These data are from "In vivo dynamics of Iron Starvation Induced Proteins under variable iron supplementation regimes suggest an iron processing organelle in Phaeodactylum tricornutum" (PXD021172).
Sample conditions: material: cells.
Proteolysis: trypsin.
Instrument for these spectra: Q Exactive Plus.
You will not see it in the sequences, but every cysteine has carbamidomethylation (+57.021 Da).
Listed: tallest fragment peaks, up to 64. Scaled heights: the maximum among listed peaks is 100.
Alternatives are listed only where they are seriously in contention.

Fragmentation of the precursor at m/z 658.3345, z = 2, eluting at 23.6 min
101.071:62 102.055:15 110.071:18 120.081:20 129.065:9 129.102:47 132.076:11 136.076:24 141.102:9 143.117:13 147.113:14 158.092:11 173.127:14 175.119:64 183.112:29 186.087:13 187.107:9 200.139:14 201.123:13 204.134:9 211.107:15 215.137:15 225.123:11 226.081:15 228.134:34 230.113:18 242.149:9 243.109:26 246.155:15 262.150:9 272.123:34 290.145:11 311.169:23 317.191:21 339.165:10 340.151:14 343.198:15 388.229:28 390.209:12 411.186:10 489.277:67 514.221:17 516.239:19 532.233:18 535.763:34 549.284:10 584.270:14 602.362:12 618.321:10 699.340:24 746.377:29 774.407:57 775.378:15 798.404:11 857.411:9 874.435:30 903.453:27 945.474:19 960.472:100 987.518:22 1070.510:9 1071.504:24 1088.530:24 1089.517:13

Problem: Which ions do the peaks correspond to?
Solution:
175.119	y1
246.155	y2
317.191	y3
388.229	y4
489.277	y5
602.362	y6
774.407	y8
903.453	y9
960.472	y10
1088.530	y11
228.134	b2
1070.510	b11
158.092	y1-17
1071.504	y11-17
535.763	y11-18^2
211.107	b2-17
339.165	b3-17
200.139	a2
186.087	int. QG
215.137	int. LT
243.109	int. NQ
343.198	int. GLTA
101.071	imm(Q)
102.055	imm(E)

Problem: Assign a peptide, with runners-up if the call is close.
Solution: INQGEDGLTAAAR (confidence 99%)
Looks chimeric with: VTQLQQEVQSR (2+), giving b2 201.123, y2 262.150, y3 390.209, y5 618.321, y6 746.377, y7 874.435, y8 987.518